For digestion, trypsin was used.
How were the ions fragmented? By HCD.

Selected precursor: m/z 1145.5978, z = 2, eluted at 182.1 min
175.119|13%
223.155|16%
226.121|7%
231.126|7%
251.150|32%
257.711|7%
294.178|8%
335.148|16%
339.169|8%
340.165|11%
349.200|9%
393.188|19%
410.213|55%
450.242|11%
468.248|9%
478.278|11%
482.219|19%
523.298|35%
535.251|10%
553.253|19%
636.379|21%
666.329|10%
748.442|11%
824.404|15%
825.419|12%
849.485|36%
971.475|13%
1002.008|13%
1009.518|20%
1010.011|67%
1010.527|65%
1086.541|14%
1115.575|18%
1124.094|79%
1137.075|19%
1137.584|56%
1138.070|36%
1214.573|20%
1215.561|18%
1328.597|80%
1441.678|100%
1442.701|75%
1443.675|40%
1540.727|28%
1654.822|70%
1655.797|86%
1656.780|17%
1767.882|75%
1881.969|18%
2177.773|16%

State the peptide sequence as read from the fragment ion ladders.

The 2+ precursor ion, m/z 1145.5978, has neutral mass 2289.181 Da.

y fragments, read from the C-terminus, starting with one water and one proton (19.018):
y1 175.119: +156.101 = R
y2 335.148: +160.029 = C(+57.02)
y3 482.219: +147.071 = F
y4 553.253: +71.034 = A
y5 666.329: +113.076 = L/I
y7 824.404: +158.075 = a gap that may be A + S, or G + T (this step gives no order)
y8 971.475: +147.071 = F
y10 1214.573: +243.098 = a gap that may be D + Q, or E + N, or G + W (this step gives no order)
y11 1328.597: +114.024 = N
y12 1441.678: +113.081 = L/I
y13 1540.727: +99.049 = V
Between the last y ion and the whole peptide (MH+): 749.46 = an unread stretch

Starting from a proton (1.007), the b series reads from the N-terminus:
b? 410.213: +409.206 = an unread stretch
b? 523.298: +113.085 = L/I
b? 636.379: +113.081 = L/I
b? 849.485: +213.106 = a gap that may be G + R, or N + V (this step gives no order)

From b 636.379, y 1540.727 and the neutral mass: 114.09 = N

The steps fix [409.206 Da]LLNVLN[243.098 Da]F[158.075 Da]LAFC[Carbamidomethyl]R, where a mass stands for residues that they leave open. I and L are not distinguished.

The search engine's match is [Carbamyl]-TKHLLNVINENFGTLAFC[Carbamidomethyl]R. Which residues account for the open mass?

[Carbamyl]-TKH accounts for the 409.206 gap (calc. 409.207).
EN accounts for the 243.098 gap (calc. 243.086).
GT accounts for the 158.075 gap (calc. 158.069).
Peptide mass: 2289.169 Da (calculated).

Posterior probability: 0.99
Peak assignments:
- y1, 175.119
- HL-CO internal, 223.155
- HL internal, 251.150
- y2, 335.148
- b3-NH3, 393.188
- b3, 410.213
- HLLN internal, 478.278
- y3, 482.219
- b4, 523.298
- y4, 553.253
- b5, 636.379
- y5, 666.329
- y7, 824.404
- b7, 849.485
- y8, 971.475
- y17++, 1009.518
- precursor-NH3++, 1137.075
- y10, 1214.573
- y11, 1328.597
- y12, 1441.678
- y13, 1540.727
- y14, 1654.822
- y15, 1767.882